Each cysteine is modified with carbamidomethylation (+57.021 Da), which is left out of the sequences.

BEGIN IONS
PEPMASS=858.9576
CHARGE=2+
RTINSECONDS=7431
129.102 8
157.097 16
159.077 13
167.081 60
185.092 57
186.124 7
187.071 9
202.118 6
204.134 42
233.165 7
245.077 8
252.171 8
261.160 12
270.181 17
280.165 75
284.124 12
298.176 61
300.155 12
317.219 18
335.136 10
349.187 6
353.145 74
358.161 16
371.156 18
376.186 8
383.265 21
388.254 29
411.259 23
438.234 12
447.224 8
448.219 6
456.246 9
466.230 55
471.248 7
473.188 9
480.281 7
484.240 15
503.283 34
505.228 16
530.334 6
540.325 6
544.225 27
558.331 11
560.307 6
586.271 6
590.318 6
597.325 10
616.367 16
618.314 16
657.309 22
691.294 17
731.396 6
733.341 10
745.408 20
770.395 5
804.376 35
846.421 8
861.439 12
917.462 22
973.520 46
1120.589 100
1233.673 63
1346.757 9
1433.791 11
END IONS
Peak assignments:
204.13: y2
317.22: y3
388.25: y4
503.28: y5
616.37: y6
745.41: y7
973.52: y9
1120.59: y10
1233.67: y11
1346.76: y12
1433.79: y13
187.07: b2
284.12: b3
371.16: b4
484.24: b5
597.33: b6
129.10: y1-H2O
186.12: y2-H2O
353.15: b4-H2O
466.23: b5-H2O
159.08: a2
456.25: a5
157.10: int(PS-CO)
167.08: int(PS-H2O)
185.09: int(PS)
233.17: int(IF-CO)
245.08: int(DE)
261.16: int(IF)
280.17: int(PSI-H2O)
298.18: int(PSI)
300.16: int(IDA)
358.16: int(IDE)
376.19: int(FID)
411.26: int(PSII)
471.25: int(IDEI)
473.19: int(DEID)
505.23: int(FIDE)
558.33: int(PSIIF)
Sequence: DAPSIIFIDEIDAIGK
Confidence: confident
Could also be: none found
PTMs: none
Elemental formula: C78H125N17O26
Calculated mass: 1715.8982 Da
From protein: ATP-dependent zinc metalloprotease FtsH (ftsH_2, A0AAI8ML69)
Position in protein: 262-277
Organism: Helicobacter cinaedi
Order not shown by the fragments: D1-A2, I8-D9, G15-K16

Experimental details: Biological source: Helicobacter cinaedi CCUG 18818 = ATCC BAA-847. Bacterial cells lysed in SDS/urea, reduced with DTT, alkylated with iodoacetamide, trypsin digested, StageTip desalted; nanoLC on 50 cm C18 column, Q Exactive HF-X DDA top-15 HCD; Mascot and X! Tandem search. Sample conditions: strain: ATCC BAA-847. The proteins underwent trypsin digestion.